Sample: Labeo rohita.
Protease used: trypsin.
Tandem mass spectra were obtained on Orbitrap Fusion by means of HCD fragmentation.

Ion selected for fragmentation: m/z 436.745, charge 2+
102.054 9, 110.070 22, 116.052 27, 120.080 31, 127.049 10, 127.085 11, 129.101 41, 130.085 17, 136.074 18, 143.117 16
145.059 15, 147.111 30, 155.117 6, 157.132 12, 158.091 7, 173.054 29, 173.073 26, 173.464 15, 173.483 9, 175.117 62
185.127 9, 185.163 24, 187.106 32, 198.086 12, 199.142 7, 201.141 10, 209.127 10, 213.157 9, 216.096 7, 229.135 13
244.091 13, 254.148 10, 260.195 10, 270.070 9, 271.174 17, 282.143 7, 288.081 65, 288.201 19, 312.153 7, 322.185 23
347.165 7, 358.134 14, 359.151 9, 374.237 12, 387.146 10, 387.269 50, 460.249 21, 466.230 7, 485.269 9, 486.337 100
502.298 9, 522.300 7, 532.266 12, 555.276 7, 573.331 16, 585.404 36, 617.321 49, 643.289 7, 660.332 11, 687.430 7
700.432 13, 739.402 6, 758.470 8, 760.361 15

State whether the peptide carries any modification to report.
Modifications to report: none.

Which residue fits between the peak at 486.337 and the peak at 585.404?
Gap: 99.067 | Match: valine (V) | Residue mass: 99.068

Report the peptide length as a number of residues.
8 residues in total.

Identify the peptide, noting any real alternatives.
DGDVVVLR
Confidence in the match: almost certain, 99%

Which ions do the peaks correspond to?
145.059 → a2
158.091 → y1-NH3
173.054 → b2
175.117 → y1
270.070 → b3-H2O
271.174 → y2-NH3
288.081 → b3
288.201 → y2
359.151 → a4
387.146 → b4
387.269 → y3
486.337 → y4
585.404 → y5
700.432 → y6

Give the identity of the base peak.
The signal at m/z 486.337 corresponds to y4, namely the last 4 residues (VVLR), charge 1+.

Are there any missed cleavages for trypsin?
No missed cleavages.

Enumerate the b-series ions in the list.
b2, b3 and b4.